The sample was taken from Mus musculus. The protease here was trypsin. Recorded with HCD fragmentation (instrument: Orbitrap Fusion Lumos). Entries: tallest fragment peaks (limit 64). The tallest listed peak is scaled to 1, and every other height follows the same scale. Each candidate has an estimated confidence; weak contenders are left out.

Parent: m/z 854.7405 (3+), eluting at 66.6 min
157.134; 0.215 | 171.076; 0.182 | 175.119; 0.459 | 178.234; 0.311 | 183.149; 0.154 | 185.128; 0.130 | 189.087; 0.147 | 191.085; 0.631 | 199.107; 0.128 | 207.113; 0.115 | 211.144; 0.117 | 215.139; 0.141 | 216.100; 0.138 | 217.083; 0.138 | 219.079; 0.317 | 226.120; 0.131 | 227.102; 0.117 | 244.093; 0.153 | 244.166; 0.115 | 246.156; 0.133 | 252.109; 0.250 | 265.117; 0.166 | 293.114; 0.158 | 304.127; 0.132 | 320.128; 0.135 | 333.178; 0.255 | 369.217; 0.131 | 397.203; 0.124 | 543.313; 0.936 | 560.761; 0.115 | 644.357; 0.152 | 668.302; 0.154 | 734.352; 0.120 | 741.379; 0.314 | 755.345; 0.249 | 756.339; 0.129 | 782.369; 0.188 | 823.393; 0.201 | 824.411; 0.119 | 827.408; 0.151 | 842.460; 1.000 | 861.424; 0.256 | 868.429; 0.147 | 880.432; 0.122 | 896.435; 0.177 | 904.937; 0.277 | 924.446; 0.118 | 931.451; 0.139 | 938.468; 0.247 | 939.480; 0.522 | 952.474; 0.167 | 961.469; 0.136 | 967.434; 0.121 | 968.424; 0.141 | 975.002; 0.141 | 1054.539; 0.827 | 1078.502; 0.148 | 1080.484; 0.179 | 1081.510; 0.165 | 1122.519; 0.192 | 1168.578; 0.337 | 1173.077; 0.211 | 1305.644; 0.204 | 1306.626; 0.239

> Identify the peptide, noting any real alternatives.
SMTSSFLSSSEIHNPDPTTPLGEK
Match confidence: 99%
Lower-ranked matches: none found

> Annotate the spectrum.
{"internal TS-H2O": 171.076, "internal PL-CO": 183.149, "internal TS": 189.087, "a2": 191.085, "internal PT": 199.107, "internal PL": 211.144, "internal SE": 217.083, "b2": 219.079, "internal HN": 252.109, "b3": 320.128, "y3": 333.178, "y5": 543.313, "y6": 644.357, "y8": 842.460, "y16++": 861.424, "y17-NH3++": 896.435, "y17++": 904.937, "y9-H2O": 939.480, "y18-H2O++": 952.474, "y18++": 961.469, "y10": 1054.539, "y11": 1168.578, "y12": 1305.644}

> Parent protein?
Reticulon-3 (Rtn3, Q9ES97), residues 82 to 105.

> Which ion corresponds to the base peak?
The signal at m/z 842.460 is annotated y8: the last 8 residues (PTTPLGEK), charge 1+.

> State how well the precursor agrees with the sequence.
The theoretical m/z is 854.7391, which gives an error of +1.6 ppm.